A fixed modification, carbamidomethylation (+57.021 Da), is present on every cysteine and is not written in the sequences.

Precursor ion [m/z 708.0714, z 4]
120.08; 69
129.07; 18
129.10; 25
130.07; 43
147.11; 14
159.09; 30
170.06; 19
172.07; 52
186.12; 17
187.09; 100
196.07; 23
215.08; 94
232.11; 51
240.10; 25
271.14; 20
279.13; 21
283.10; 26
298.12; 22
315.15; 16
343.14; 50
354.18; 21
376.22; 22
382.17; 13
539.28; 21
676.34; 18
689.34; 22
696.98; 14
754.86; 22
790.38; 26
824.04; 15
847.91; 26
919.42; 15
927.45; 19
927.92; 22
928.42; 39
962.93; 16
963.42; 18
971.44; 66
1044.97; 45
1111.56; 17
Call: not identified

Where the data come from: Origin (species): Homo sapiens. Serum proteomes were profiled longitudinally in mother-infant dyads with HLA-conferred type 1 diabetes susceptibility, where infants were weaned to extensively hydrolyzed or regular infant formula. Maternal samples were taken in pregnancy, at delivery and postpartum, and infant samples from cord blood onward, to study feeding effects, dyad correlations and perinatal and age-related changes. The sample: material: cord blood serum; clinical group: HLA-conferred type 1 diabetes risk; time: birth. The protease used was trypsin. These are HCD spectra acquired on Q Exactive HF.